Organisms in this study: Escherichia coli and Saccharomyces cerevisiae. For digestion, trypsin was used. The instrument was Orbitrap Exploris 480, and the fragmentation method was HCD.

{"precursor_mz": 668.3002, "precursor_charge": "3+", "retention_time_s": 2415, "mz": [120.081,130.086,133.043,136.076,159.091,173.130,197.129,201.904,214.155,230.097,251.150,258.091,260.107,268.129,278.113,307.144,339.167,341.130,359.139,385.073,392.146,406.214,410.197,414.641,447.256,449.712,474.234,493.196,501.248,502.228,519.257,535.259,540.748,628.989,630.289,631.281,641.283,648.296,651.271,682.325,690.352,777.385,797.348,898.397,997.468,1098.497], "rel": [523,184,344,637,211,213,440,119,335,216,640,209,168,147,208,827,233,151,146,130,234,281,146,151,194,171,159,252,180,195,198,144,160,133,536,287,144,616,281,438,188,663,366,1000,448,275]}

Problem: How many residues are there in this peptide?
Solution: Peptide length = 17 residues.

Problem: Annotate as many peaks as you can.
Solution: 307.144 y2 +C[+57.0215]K; 406.214 y3 +V; 535.259 y4 +E; 268.129 y4^2+; 682.325 y5 +F; 797.348 y6 +D; 898.397 y7 +T; 997.468 y8 +V; 1098.497 y9 +T; 519.257 b5; 648.296 b6 +E; 130.086 y1-NH3; 540.748 y9-H2O^2+; 339.167 b4-NH3; 501.248 b5-H2O; 502.228 b5-NH3; 630.289 b6-H2O; 631.281 b6-NH3; 214.155 a2; 230.097 PC[+57.0215]-CO internal; 258.091 PC[+57.0215] internal; 260.107 VC[+57.0215] internal; 278.113 GGY internal; 341.130 PC[+57.0215]T-H2O internal; 359.139 PC[+57.0215]T internal; 392.146 DFE internal; 493.196 TDFE internal; 120.081 immonium F; 133.043 immonium C(cam); 136.076 immonium Y

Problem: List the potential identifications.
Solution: QIGGYEPC[+57.0215]TVTDFEVC[+57.0215]K
Confidence: 0.99

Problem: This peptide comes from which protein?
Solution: Alpha-galactosidase (melA, P06720, Escherichia coli), residues 87 to 103.

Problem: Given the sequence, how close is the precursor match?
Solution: With a calculated m/z of 668.3010, the error comes to -1.2 ppm.

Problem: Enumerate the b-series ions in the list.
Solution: b5 and b6.

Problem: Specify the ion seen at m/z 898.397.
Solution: The peak at m/z 898.397 is the ion y7, which here means the last 7 residues (TDFEVCK), charge 1+.